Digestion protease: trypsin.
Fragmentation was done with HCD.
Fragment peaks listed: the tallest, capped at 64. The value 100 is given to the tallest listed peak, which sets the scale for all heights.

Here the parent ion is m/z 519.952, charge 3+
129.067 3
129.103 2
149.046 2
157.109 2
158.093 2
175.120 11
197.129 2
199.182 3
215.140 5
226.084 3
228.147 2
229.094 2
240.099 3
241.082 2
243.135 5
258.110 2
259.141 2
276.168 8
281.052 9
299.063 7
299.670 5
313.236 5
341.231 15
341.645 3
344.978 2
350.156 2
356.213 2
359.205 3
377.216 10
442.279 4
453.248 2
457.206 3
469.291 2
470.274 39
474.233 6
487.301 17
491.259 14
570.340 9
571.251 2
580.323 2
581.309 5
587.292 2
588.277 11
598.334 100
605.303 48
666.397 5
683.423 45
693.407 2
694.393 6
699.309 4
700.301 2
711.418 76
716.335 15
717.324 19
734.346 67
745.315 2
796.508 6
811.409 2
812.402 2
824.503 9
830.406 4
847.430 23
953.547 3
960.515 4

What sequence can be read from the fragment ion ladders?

Precursor neutral mass is 1556.834 Da (m/z 519.952, charge state 3+).

Stepping through the y ions from the C-terminus, beginning from water plus a proton (19.018):
y1 175.120: +156.102 = R
y2 276.168: +101.048 = T
y3 377.216: +101.048 = T
y4 491.259: +114.043 = N
y5 605.303: +114.044 = N
y6 734.346: +129.043 = E
y7 847.430: +113.084 = L/I
y8 960.515: +113.085 = L/I
Taking the last y ion from MH+ leaves 597.33 = a stretch that the mass alone does not identify

We read the b series from the N-terminus, starting from a proton (1.007):
b2 228.147: +227.140 = possibly A + R, or L/I + N, or Q + V (order not shown)
b3 341.231: +113.084 = L/I
b4 470.274: +129.043 = E
b5 598.334: +128.060 = Q
b6 711.418: +113.084 = L/I
b7 824.503: +113.085 = L/I
b8 953.547: +129.044 = E

That gives [227.140 Da]LEQLLENNTTR; these steps do not settle the rest. L is written for L/I.

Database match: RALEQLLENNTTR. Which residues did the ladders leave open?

227.140 Da is RA, whose residues add up to 227.138.
Peptide mass: 1556.827 Da (calculated).

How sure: 99%
Fragment ions: y1-H2O = 157.109 | y1-NH3 = 158.093 | y1 = 175.120 | LE-CO internal = 215.140 | b2 = 228.147 | NN internal = 229.094 | EQ-H2O internal = 240.099 | LE internal = 243.135 | EQ internal = 258.110 | y2-NH3 = 259.141 | y2 = 276.168 | b5^2 = 299.670 | a3 = 313.236 | b3 = 341.231 | b6^2 = 356.213 | y3-H2O = 359.205 | y3 = 377.216 | a4 = 442.279 | b4-NH3 = 453.248 | b4 = 470.274 | y4-NH3 = 474.233 | y4 = 491.259 | a5 = 570.340 | b5-H2O = 580.323 | b5-NH3 = 581.309 | y5-H2O = 587.292 | y5-NH3 = 588.277 | b5 = 598.334 | y5 = 605.303 | a6 = 683.423 | b6-H2O = 693.407 | b6-NH3 = 694.393 | b6 = 711.418 | y6-H2O = 716.335 | y6-NH3 = 717.324 | y6 = 734.346 | a7 = 796.508 | b7 = 824.503 | y7-NH3 = 830.406 | y7 = 847.430 | b8 = 953.547 | y8 = 960.515